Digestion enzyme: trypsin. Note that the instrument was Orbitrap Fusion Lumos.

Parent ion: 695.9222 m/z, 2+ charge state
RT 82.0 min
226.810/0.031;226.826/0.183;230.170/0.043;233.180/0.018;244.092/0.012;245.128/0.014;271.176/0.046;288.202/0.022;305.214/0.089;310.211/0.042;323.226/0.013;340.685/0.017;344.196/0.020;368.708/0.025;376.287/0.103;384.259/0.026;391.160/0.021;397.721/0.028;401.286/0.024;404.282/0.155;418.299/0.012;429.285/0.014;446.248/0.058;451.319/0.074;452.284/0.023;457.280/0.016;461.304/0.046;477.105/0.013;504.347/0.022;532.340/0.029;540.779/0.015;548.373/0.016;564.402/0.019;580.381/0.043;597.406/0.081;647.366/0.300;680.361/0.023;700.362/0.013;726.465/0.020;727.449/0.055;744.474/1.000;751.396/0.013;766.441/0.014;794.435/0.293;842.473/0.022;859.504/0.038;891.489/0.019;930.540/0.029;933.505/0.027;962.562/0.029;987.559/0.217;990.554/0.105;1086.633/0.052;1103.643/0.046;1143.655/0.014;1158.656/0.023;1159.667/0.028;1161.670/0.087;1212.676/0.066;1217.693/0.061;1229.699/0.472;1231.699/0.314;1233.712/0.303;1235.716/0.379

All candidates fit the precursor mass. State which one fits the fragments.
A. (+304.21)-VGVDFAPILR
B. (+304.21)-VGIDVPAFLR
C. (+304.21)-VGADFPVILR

C.

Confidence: high
Ions assigned: 244.09 internal-GAD, 245.13 internal-FP, 271.18 y2-17, 288.20 y2, 305.21 tag ion, 310.21 internal-PVI, 344.20 internal-FPV, 376.29 a1, 384.26 y3-17, 391.16 internal-GADF, 401.29 y3, 404.28 b1, 457.28 internal-FPVI, 461.30 b2, 504.35 a3, 532.34 b3, 580.38 y5-17, 597.41 y5, 647.37 b4, 727.45 y6-17, 744.47 y6, 766.44 a5, 794.44 b5, 842.47 y7-17, 859.50 y7, 891.49 b6, 930.54 y8, 962.56 a7, 987.56 y9, 990.55 b7, 1103.64 b8